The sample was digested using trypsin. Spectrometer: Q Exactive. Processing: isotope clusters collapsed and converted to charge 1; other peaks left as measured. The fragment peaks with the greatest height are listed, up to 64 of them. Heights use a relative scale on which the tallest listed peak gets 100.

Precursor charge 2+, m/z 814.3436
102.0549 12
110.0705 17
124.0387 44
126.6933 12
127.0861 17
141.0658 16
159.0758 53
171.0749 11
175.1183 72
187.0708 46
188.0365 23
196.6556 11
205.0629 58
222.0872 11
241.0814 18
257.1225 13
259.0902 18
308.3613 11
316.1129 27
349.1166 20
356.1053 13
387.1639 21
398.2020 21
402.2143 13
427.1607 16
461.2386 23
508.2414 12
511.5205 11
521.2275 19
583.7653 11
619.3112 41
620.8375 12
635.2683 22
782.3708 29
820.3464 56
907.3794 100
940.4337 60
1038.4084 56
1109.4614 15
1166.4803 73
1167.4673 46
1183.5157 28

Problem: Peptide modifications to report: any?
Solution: Yes. What should be reported: oxidation on M2.

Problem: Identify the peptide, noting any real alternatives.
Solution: GM[Oxidation]GSLGAMSGQNGSSDR (99%)

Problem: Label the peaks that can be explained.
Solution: b2-CH4SO 141.0658; y1 175.1183; b2 205.0629; b4 349.1166; b5-CH4SO 398.2020; y5 521.2275; y6 635.2683; y8 820.3464; y9 907.3794; y10 1038.4084; y11 1109.4614; y12 1166.4803